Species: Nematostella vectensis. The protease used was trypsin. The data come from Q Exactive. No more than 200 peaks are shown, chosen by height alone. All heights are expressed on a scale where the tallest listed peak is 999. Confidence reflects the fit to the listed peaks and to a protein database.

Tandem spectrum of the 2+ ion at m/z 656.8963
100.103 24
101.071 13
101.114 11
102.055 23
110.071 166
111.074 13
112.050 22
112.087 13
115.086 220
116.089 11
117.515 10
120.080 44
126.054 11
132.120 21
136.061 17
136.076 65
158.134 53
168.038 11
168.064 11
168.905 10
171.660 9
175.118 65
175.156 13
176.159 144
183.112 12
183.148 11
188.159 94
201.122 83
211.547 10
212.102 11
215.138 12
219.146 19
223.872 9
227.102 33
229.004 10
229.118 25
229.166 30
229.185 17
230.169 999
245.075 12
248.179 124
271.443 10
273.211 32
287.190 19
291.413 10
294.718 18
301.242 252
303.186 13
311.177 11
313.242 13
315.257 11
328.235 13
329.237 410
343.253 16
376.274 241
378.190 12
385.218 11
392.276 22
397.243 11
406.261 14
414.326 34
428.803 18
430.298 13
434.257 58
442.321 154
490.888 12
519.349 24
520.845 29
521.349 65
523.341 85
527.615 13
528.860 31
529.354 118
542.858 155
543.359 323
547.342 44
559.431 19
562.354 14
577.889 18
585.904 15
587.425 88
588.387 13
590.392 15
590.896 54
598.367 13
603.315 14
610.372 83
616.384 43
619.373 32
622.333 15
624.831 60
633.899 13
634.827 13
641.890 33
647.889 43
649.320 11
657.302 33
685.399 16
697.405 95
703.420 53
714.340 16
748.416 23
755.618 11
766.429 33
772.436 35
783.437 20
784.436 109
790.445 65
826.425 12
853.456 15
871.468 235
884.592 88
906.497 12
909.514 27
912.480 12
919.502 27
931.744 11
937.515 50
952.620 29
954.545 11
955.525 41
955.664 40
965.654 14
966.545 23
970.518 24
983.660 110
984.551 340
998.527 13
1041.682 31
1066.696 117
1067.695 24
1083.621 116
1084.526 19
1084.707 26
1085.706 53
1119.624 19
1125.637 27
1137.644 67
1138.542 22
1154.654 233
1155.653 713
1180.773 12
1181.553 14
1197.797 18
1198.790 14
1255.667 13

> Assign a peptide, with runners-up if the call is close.
[TMT6plex]-VLSSSSFK[TMT6plex]
Probability correct: 99%

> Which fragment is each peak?
230.17 [whole tag], 329.24 [b1], 984.55 [y7], 301.24 [a1], 376.27 [y1], 871.47 [y6], 442.32 [b2], 529.35 [b3], 784.44 [y5], 697.41 [y4], 523.34 [y2], 610.37 [y3], 790.45 [b6], 703.42 [b5], 937.52 [b7], 120.08 [immonium F], 616.38 [b4], 647.89 [parent-H2O++], 772.44 [b6-H2O], 414.33 [a2], 766.43 [y5-H2O], 909.51 [a7], 919.50 [b7-H2O], 966.55 [y7-H2O], 685.40 [b5-H2O], 853.46 [y6-H2O], 598.37 [b4-H2O], 588.39 [a4]